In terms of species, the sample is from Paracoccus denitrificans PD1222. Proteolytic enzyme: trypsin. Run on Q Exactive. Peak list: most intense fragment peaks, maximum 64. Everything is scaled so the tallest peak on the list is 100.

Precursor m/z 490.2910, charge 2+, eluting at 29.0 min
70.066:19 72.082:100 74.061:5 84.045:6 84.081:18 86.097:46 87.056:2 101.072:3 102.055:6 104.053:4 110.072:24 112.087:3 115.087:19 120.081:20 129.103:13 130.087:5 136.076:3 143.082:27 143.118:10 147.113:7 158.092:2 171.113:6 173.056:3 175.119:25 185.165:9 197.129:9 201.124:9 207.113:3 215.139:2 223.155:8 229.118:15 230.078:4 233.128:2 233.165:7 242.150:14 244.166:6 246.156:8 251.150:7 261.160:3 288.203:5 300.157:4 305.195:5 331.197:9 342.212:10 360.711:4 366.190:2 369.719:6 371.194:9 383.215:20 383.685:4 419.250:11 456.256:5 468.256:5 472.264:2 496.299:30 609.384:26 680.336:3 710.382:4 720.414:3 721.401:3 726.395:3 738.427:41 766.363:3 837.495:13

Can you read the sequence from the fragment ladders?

With m/z 490.2910 and charge 2+, the precursor has a neutral mass of 978.567 Da.

Reading from the C-terminal end, the y series starts at water plus a proton (19.018):
y1 175.119: +156.101 = R
y2 246.156: +71.037 = A
y3 383.215: +137.059 = H
y4 496.299: +113.084 = L/I
y5 609.384: +113.085 = L/I
y6 738.427: +129.043 = E
y7 837.495: +99.068 = V
Intact peptide (MH+) less the final y ion: 142.08 = perhaps A + A

Beginning at a proton (1.007), read the b ions from the N-terminus:
b2 143.082: +142.075 = perhaps A + A
b3 242.150: +99.068 = V
b4 371.194: +129.044 = E

Combined: [gap 142.075]VELLHAR. These steps give only the mass of each gap. L is written for L/I.

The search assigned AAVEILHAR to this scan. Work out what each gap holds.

AA accounts for the 142.075 gap (calc. 142.074).
Peptide mass: 978.561 Da (calculated).

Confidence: strong
Labelled peaks:
- y1, 175.119
- y2, 246.156
- y3, 383.215
- y4, 496.299
- y5, 609.384
- y5²⁺, 305.195
- y6, 738.427
- y6²⁺, 369.719
- y7, 837.495
- y7²⁺, 419.250
- b2, 143.082
- b3, 242.150
- b4, 371.194
- y1-NH3, 158.092
- y3-NH3, 366.190
- y6-H2O, 720.414
- y6-NH3, 721.401
- y6-H2O²⁺, 360.711
- a2, 115.087
- int AV-CO, 143.118
- int AV, 171.113
- int VE-CO, 201.124
- int LH-CO, 223.155
- int VE, 229.118
- int LH, 251.150
- int AVE, 300.157
- V immonium, 72.082
- E-H2O immonium, 84.045
- L/I immonium, 86.097
- E immonium, 102.055
- H immonium, 110.072
- R-NH3 immonium, 112.087